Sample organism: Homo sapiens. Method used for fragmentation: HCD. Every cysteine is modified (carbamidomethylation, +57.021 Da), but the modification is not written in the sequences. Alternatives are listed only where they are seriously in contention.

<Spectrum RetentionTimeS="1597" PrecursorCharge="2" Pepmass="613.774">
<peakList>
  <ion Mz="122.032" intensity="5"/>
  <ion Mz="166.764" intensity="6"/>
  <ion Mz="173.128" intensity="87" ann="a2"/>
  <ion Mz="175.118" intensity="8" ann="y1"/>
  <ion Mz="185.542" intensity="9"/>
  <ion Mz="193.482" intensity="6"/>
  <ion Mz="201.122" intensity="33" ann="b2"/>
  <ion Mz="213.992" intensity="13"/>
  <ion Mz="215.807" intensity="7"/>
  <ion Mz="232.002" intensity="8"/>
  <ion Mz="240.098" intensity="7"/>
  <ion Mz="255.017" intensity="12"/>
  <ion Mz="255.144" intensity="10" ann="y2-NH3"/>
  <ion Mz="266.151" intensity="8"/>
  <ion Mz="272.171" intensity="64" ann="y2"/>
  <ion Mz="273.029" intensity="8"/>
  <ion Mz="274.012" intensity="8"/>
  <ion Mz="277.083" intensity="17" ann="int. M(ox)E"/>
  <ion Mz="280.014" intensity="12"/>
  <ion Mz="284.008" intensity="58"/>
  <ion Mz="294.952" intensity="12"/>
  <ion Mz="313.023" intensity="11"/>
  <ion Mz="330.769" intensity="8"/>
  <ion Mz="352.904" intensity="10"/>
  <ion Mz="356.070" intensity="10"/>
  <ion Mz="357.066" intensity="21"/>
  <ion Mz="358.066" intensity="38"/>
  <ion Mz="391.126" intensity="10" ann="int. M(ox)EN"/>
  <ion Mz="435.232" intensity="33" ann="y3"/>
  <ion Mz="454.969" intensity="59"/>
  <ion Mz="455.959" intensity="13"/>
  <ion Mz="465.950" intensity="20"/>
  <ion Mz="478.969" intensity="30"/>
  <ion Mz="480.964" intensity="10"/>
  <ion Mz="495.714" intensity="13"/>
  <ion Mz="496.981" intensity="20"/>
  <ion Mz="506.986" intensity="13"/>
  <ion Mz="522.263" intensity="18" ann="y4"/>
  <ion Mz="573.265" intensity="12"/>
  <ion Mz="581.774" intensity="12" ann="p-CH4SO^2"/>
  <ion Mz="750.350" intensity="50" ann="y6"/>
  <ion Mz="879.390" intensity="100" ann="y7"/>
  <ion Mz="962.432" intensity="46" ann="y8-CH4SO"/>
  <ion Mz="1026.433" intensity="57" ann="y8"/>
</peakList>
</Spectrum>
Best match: SLM(ox)ENNSYPR - 99%
PTMs: oxidation on M3; Calculated mass: 1225.5397 Da; Share of listed intensity explained: 54%; Bonds covered: 7 of 9; Protein's organism: Homo sapiens; Observed mass: 1225.533 Da